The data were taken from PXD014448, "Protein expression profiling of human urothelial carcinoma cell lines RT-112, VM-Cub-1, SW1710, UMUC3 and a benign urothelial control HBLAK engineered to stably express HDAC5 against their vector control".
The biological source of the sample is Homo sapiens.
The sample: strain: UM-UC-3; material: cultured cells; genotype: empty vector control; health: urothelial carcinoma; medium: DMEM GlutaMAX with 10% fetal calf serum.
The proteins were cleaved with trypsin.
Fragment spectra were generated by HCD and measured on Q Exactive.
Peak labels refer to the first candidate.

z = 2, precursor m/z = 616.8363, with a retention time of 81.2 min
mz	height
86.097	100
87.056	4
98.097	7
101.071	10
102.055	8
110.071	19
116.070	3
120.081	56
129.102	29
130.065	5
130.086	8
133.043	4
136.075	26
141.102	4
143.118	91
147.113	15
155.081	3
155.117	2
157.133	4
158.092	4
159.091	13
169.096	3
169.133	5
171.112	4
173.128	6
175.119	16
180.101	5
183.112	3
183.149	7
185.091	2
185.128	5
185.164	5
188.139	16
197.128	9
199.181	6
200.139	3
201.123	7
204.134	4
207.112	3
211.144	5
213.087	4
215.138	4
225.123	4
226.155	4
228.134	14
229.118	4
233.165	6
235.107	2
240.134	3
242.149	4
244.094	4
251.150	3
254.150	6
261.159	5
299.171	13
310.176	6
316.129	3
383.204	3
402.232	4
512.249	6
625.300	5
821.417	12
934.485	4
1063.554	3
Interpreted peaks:
86.097 → immonium L/I
101.071 → immonium Q
102.055 → immonium E
129.102 → y1-H2O
130.086 → y1-NH3
136.075 → immonium Y
143.118 → a1
147.113 → y1
159.091 → immonium W
169.133 → int PV-CO
171.112 → b1
183.149 → int LP-CO
197.128 → int PV
211.144 → int LP
242.149 → int QL
299.171 → b2
310.176 → y2
316.129 → int WE
512.249 → int PVWE
625.300 → y4
821.417 → y6
Call: (cam)-LQLPVWEYK
Confidence: more likely than not
Precursor neutral mass: 1231.658 Da